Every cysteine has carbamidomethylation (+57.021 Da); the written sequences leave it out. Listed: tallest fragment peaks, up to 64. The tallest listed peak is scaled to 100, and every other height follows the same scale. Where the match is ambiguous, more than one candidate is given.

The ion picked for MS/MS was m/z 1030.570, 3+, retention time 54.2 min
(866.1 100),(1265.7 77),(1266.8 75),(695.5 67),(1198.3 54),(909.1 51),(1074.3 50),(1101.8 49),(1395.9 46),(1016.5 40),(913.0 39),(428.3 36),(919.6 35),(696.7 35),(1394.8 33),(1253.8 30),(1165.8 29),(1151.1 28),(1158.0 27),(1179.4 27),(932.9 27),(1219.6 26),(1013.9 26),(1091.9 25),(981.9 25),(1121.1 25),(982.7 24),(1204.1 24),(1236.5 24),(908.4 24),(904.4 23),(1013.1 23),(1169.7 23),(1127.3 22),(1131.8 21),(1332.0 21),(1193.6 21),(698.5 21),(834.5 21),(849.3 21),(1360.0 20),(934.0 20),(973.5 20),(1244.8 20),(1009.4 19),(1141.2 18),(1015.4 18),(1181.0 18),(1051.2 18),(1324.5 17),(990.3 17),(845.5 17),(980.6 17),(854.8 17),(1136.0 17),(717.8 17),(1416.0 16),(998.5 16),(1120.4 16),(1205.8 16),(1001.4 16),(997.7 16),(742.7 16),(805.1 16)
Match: MLKPLAQVVSWSQAGVEPSVMGVGPIPAIK, probable
Molecular formula: C141H233N35O38S2
Monoisotopic mass: 3088.6817 Da
Order not fixed by the main ion series: M1-V9, S10-W11, S12-V16, P18-M21, G22-V23, G24-I26, P27-A28, I29-K30
Marked peaks:
- 428.3: y4
- 695.5: y7
- 696.7: y7 13C
- 834.5: y9-17
- 913.0: b17(2+)
- 980.6: b9
- 1120.4: b21(2+)
- 1198.3: b23(2+)
- 1253.8: b11
- 1265.7: y13
- 1266.8: y13 13C
- 1332.0: b26(2+)
- 1394.8: y14
- 1416.0: b28(2+)

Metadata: The biological material was derived from Rattus norvegicus. The study asks how elevated intraocular pressure changes the retina proteome in a rat model of glaucoma. Ocular hypertension was induced in male retired breeder Brown Norway rats by hypertonic saline injection into an episcleral vein, and retinae were collected three weeks later. These were compared with normotensive control retinae by label-free shotgun proteomics, with selected proteins verified by targeted PRM. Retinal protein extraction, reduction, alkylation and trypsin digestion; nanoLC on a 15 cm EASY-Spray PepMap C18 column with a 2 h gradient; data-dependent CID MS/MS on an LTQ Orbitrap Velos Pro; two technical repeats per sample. Sample details: strain: Brown Norway; material: retina. Cleaved with trypsin. Acquisition was done on LTQ Orbitrap Velos. Expect fragment mass errors of up to 0.5 m/z.